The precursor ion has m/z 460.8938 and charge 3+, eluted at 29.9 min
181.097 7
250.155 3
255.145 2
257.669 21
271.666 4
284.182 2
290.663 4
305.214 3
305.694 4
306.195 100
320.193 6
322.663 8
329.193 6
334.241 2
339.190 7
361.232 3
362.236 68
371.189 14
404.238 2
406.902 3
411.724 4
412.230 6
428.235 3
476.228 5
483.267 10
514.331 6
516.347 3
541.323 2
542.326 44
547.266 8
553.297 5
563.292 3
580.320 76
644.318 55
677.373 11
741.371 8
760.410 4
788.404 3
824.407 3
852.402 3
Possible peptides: {"(tmtpro)-GPT(ph)PPAM(ox)GPR": "99%"}
Modifications: a TMTpro tag on the N-terminus, phosphorylation on T3 and oxidation on M7 | Chemical formula: C50[13C]7H95N14[15N]2O19PS | Monoisotopic mass: 1379.6593 Da | Mass error: +0.2 ppm | Share of listed intensity explained: 64% | Bond coverage: 6 of 9 | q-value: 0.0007 | Protein: MAP7 domain-containing protein 1 (MAP7D1, Q3KQU3) | Residues: 95-104 | Species: Homo sapiens | Neutral mass: 1379.660 Da | Order not shown by the fragments: P2-T3, G8-R10
Peak labels: {"255.145": "y2-NH3", "290.663": "y6-CH4SO²⁺", "305.214": "intact tag", "322.663": "y6²⁺", "329.193": "y3", "334.241": "a1", "339.190": "y7-CH4SO²⁺", "362.236": "b1", "371.189": "y7²⁺", "412.230": "y4-CH4SO", "428.235": "prec-H3PO4³⁺", "476.228": "y4", "483.267": "y5-CH4SO", "542.326": "b3-H3PO4", "547.266": "y5", "580.320": "y6-CH4SO", "644.318": "y6", "677.373": "y7-CH4SO", "741.371": "y7", "824.407": "y8-H3PO4"}

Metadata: The sample was obtained from Homo sapiens. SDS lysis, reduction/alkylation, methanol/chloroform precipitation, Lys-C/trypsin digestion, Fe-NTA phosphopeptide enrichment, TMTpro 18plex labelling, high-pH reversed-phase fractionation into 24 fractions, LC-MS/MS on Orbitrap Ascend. The sample: run type: fraction series; extract: Fe-NTA phosphopeptide enrichment; fraction: 11. Digestion enzyme: trypsin. Instrument = Orbitrap Ascend; fragmentation = HCD.